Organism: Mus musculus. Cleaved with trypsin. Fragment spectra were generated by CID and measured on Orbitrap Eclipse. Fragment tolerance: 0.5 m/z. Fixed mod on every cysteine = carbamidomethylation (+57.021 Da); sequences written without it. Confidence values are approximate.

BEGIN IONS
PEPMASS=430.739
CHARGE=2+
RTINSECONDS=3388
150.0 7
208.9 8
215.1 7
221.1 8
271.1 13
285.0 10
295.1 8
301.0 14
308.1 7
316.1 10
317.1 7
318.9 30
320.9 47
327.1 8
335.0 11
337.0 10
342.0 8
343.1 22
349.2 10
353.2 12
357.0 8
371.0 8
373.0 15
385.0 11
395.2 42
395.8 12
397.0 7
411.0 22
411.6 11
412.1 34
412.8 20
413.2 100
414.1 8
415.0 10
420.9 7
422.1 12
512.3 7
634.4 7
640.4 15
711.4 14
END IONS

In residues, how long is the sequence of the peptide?
7 residues long.

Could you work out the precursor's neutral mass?
Multiplying (m/z − 1.00728) by 2 gives a neutral mass of 859.463 Da.

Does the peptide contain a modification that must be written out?
No modifications to list.

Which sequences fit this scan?
ILWVQAM
P(correct): 95%

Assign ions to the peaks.
y1 at 150.0, y2 at 221.1, y3 at 349.2, b3-H2O at 395.2, b3 at 413.2, b3 M+1 at 414.1, b4 at 512.3, y5 at 634.4, b5 at 640.4, b6 at 711.4

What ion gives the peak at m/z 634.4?
The peak at m/z 634.4 is y5: the last 5 residues (WVQAM), charge 1+.

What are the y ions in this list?
y1, y2, y3 and y5.